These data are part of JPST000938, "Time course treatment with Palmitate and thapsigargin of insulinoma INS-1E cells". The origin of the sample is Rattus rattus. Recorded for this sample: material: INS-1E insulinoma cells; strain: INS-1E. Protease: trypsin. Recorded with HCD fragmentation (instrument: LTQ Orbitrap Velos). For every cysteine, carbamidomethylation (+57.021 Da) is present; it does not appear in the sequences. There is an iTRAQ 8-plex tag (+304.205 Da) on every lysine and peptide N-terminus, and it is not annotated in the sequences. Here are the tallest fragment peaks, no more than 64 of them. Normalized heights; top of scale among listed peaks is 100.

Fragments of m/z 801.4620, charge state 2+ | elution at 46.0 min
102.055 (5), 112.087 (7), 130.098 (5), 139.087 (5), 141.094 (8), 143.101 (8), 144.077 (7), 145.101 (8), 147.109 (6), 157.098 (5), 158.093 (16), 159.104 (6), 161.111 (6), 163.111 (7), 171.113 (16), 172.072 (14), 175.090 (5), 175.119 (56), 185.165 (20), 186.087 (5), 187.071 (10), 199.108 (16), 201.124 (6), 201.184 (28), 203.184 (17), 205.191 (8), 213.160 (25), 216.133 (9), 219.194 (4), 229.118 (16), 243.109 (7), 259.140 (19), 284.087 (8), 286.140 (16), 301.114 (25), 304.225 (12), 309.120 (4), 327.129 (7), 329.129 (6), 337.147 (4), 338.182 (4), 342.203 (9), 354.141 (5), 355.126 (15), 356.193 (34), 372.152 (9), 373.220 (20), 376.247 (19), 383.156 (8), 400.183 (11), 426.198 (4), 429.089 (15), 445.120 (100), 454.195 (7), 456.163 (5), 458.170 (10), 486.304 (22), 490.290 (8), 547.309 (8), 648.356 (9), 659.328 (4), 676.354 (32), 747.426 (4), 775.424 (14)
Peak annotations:
- 175.119: y1 +R
- 373.220: y3 +PT
- 486.304: y4 +I
- 376.247: b1 +A
- 490.290: b2 +N
- 547.309: b3 +G
- 676.354: b4 +E
- 775.424: b5 +V
- 158.093: y1-NH3
- 259.140: y2-NH3
- 356.193: y3-NH3
- 659.328: b4-NH3
- 648.356: a4
- 747.426: a5
- 286.140: int. GEV
- 301.114: int. NGE
- 342.203: int. EVI
- 400.183: int. NGEV
- 102.055: immonium E
- 112.087: immonium R-NH3
Possible sequences:
1) ANGEVIVEIPTR	99%
Mods: only the fixed ones; Elemental formula: C63[13C]7H120N19[15N]O22; Precursor mass error: +0.2 ppm; Intensity explained: 40%; Cleavages seen: 8 of 11; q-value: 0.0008; From protein: Neuroendocrine convertase 1 (Pcsk1, P28840); Precursor neutral mass: 1600.909 Da